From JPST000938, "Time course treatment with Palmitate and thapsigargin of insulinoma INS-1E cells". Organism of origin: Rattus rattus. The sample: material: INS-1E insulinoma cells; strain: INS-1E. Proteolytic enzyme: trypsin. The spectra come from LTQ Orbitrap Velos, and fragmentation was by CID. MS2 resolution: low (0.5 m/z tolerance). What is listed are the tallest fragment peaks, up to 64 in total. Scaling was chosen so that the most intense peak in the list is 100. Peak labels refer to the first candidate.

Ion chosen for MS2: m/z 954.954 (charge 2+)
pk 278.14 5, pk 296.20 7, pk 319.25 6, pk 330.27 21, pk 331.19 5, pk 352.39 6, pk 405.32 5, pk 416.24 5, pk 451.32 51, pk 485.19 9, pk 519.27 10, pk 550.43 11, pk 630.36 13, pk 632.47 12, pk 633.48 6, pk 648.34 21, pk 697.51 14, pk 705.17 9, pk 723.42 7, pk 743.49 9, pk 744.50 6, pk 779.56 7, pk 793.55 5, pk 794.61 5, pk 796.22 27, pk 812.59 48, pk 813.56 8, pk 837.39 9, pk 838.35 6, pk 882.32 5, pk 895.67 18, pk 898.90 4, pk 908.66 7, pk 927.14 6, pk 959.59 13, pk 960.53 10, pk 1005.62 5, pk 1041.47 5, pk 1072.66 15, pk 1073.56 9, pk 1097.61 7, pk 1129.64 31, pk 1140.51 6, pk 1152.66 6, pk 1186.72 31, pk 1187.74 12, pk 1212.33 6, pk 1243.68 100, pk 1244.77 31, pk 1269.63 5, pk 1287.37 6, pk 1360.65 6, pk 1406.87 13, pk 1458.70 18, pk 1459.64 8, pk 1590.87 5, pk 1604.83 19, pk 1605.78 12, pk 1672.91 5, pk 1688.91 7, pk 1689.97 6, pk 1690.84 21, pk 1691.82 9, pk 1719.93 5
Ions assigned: y1 +K(itraq8) (451.32); y2 +V (550.43); y3 +M(ox) (697.51); y4 +D (812.59); y5 +F (959.59); y6 +L (1072.66); y7 +G (1129.64); y8 +G (1186.72); y9 +G (1243.68); y10 +Y (1406.87); y12 +PS (1590.87); y12^2 (796.22); y13 +E (1719.93); b2 +(ac)-M(ox)E (319.25); b3 +P (416.24); b6 +SYG (723.42); b8 +GG (837.39); b10 +LF (1097.61); b13 +DM(ox)V (1458.70); y4-18 (794.61); b4-18 (485.19); b5-18 (648.34); y4 isotope (813.56); b8 isotope (838.35); y5 isotope (960.53); y6 isotope (1073.56); y8 isotope (1187.74); y9 isotope (1244.77); b13 isotope (1459.64)
Suggested sequence: (ac)-M(ox)EPSYGGGLFDM(ox)VK(itraq8)
ID confidence: confident, 99%
Modified residues: acetylation on the N-terminus, oxidation on M1, oxidation on M12 and an iTRAQ 8-plex tag on K14; Chemical formula: C77[13C]7H129N18[15N]O27S2; Theoretical neutral mass: 1907.8952 Da; Intensity explained: 65%; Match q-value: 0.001; Observed mass: 1907.893 Da